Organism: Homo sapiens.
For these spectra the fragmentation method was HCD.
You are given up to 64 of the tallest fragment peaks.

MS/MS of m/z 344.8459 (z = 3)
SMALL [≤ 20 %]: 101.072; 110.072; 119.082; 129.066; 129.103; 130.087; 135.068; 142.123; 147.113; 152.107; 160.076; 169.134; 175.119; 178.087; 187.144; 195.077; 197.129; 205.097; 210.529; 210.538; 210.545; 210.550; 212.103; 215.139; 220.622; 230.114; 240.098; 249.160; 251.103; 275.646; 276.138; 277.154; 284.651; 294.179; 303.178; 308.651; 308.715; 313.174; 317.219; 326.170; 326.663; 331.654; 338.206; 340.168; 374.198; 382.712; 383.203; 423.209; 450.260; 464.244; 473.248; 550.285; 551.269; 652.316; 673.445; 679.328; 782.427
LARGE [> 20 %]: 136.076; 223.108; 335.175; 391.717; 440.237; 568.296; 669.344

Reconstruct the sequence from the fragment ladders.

For the precursor at m/z 344.8459 in charge state 3+, the neutral mass is 1031.516 Da.

y ions read from the C-terminal end; the starting point is water plus a proton (19.018):
y1 175.119: +156.101 = R
y2 303.178: +128.059 = Q
y3 440.237: +137.059 = H
y4 568.296: +128.059 = Q
y5 669.344: +101.048 = T
y6 782.427: +113.083 = L/I
Between the last y ion and the whole peptide (MH+): 250.10 = perhaps S + Y (order unknown)

Combined: [gap 250.10]LTQHQR. These steps give only the mass of each gap. L = Leu or Ile.

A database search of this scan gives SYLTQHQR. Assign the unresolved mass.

250.10 = SY (calculated 250.095)
The peptide's calculated mass is 1031.515 Da.

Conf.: 99%
Fragment annotation:
| m/z | ion |
|---|---|
| 175.119 | y1 |
| 303.178 | y2 |
| 440.237 | y3 |
| 220.622 | y3++ |
| 568.296 | y4 |
| 284.651 | y4++ |
| 669.344 | y5 |
| 335.175 | y5++ |
| 782.427 | y6 |
| 391.717 | y6++ |
| 473.248 | y7++ |
| 251.103 | b2 |
| 423.209 | y3-NH3 |
| 550.285 | y4-H2O |
| 551.269 | y4-NH3 |
| 276.138 | y4-NH3++ |
| 652.316 | y5-NH3 |
| 326.170 | y5-H2O++ |
| 326.663 | y5-NH3++ |
| 382.712 | y6-H2O++ |
| 383.203 | y6-NH3++ |
| 464.244 | y7-H2O++ |
| 223.108 | a2 |
| 187.144 | int(LT-CO) |
| 197.129 | int(LT-H2O) |
| 212.103 | int(TQ-H2O) |
| 215.139 | int(LT) |
| 230.114 | int(TQ) |
| 249.160 | int(YL-CO) |
| 277.154 | int(YL) |
| 101.072 | imm Q |
| 110.072 | imm H |
| 136.076 | imm Y |